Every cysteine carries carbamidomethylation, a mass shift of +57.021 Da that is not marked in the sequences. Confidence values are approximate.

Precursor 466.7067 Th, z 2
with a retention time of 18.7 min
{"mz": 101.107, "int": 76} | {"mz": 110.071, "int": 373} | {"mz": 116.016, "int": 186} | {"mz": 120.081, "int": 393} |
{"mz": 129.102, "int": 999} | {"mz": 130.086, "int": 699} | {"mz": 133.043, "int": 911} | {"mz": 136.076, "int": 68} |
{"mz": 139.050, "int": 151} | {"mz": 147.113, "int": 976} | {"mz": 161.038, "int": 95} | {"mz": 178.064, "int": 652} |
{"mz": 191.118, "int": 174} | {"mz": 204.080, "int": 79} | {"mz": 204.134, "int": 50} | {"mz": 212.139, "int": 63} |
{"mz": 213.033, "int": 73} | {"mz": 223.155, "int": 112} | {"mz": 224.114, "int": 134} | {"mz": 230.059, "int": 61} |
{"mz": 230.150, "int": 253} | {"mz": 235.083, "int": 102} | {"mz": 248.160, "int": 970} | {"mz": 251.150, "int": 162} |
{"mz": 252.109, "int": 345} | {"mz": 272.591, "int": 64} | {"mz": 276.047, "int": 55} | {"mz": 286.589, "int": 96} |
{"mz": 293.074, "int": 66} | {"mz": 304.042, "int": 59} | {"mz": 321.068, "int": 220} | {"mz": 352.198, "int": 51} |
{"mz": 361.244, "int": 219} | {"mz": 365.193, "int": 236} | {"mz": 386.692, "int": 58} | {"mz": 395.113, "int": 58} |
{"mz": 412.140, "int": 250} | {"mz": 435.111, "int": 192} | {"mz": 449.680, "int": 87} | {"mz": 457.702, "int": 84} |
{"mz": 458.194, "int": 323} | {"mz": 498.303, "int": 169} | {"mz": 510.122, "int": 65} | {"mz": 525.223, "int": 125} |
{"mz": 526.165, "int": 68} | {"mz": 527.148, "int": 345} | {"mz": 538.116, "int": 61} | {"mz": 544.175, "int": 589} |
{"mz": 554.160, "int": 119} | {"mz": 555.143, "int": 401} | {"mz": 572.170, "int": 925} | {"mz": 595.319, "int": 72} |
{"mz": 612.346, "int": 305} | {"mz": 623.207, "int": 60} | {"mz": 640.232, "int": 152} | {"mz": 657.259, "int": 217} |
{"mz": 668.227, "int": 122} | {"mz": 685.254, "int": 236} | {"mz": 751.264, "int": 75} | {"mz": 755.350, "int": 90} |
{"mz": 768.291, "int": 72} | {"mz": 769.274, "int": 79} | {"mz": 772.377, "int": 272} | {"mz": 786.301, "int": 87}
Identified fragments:
101.107 → K immonium
110.071 → H immonium
129.102 → y1-H2O
130.086 → y1-NH3
133.043 → a1
147.113 → y1
223.155 → internal HI-CO
224.114 → internal NH-CO
230.150 → y2-H2O
248.160 → y2
251.150 → internal HI
252.109 → internal NH
286.589 → b4^2+
293.074 → a2
321.068 → b2
352.198 → internal HIT
361.244 → y3
365.193 → internal NHI
386.692 → y6^2+
412.140 → internal CNH
435.111 → b3
457.702 → p-H2O^2+
458.194 → p-NH3^2+
498.303 → y4
525.223 → internal CNHI
544.175 → a4
554.160 → b4-H2O
555.143 → b4-NH3
572.170 → b4
595.319 → y5-NH3
612.346 → y5
657.259 → a5
668.227 → b5-NH3
685.254 → b5
755.350 → y6-NH3
768.291 → b6-H2O
769.274 → b6-NH3
772.377 → y6
786.301 → b6
ID: CCNHITK
Estimated confidence: secure, 99%
Molecular formula: C36H61N13O12S2
Precursor error: -1.7 ppm
Matched intensity: 78%
Backbone bonds with an ion: 6 of 6
Organism: Mus musculus
Neutral mass: 931.399 Da
Residues whose order the peaks leave open: none

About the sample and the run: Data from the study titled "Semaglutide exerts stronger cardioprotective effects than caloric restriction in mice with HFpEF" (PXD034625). The sample was taken from Mus musculus. The sample: material: blood plasma. Peptides were generated by digestion with trypsin. Fragmentation method: HCD.